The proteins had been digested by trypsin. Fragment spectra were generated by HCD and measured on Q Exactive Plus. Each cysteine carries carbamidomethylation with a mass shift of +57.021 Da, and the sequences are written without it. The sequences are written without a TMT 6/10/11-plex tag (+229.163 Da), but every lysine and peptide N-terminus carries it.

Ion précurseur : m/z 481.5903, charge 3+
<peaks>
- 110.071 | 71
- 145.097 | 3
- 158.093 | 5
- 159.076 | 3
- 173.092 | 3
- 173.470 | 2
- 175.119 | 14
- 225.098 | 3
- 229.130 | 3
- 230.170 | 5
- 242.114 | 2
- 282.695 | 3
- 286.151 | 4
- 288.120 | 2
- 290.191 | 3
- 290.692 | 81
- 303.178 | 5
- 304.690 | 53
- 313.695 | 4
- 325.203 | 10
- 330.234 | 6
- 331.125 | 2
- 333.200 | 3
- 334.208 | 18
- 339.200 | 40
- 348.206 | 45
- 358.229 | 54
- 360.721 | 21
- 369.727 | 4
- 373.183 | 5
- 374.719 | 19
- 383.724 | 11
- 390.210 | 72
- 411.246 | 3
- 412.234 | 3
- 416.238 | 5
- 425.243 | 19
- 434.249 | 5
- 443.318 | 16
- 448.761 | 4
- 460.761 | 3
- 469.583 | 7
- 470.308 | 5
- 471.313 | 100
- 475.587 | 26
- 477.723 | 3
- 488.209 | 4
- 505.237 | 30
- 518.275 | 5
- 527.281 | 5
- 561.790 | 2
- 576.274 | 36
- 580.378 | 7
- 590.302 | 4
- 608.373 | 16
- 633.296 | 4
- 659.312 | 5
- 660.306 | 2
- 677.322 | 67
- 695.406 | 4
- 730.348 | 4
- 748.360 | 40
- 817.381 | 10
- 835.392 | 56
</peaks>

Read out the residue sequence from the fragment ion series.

Precursor at m/z 481.5903 and 3+, hence neutral mass 1441.749 Da.

y ions in order from the C-terminus, measured from water plus a proton (19.018):
y1 175.119: +156.101 = R
y ion 303.178: +128.059 = a gap consistent with Q, or A + G
y ion 390.210: +87.032 = S
y ion 505.237: +115.027 = D
y ion 576.274: +71.037 = A
y ion 677.322: +101.048 = T
y ion 748.360: +71.038 = A
y ion 835.392: +87.032 = S
Subtract the last y ion from the whole peptide (MH+): 607.36 = an unassigned stretch

b ladder (N-terminus first), start = proton (1.007):
b1 358.229: +357.222 = Q with the terminal +229.16
b2 471.313: +113.084 = L/I
b3 608.373: +137.060 = H
b4 695.406: +87.033 = S

Reading, N- to C-terminus: QLHSATADS[gap 128.059]R (unresolved stretches are given as masses). L = Leu or Ile.

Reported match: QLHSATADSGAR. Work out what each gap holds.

128.059 = GA (calculated 128.059)
Peptide mass: 1441.748 Da (calculated).

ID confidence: confident, 99%
Annotation:
175.12  y(1)
303.18  y(3)
390.21  y(4)
505.24  y(5)
576.27  y(6)
677.32  y(7)
748.36  y(8)
835.39  y(9)
358.23  b(1)
471.31  b(2)
608.37  b(3)
304.69  b(3)^2
695.41  b(4)
348.21  b(4)^2
383.72  b(5)^2
434.25  b(6)^2
527.28  b(8)^2
158.09  y(1)-NH3
229.13  y(2)-NH3
286.15  y(3)-NH3
373.18  y(4)-NH3
488.21  y(5)-NH3
659.31  y(7)-H2O
730.35  y(8)-H2O
817.38  y(9)-H2O
477.72  y(10)-H2O^2
339.20  b(4)-H2O^2
374.72  b(5)-H2O^2
425.24  b(6)-H2O^2
460.76  b(7)-H2O^2
518.28  b(8)-H2O^2
561.79  b(9)-H2O^2
590.30  b(10)-H2O^2
330.23  a(1)
443.32  a(2)
580.38  a(3)
475.59  p-H2O^3
145.10  int(AT-CO)
159.08  int(SA)
173.09  int(AT)
225.10  int(HS)
288.12  int(TAD)
331.13  int(ADSG)
110.07  H immonium
230.17  tag ion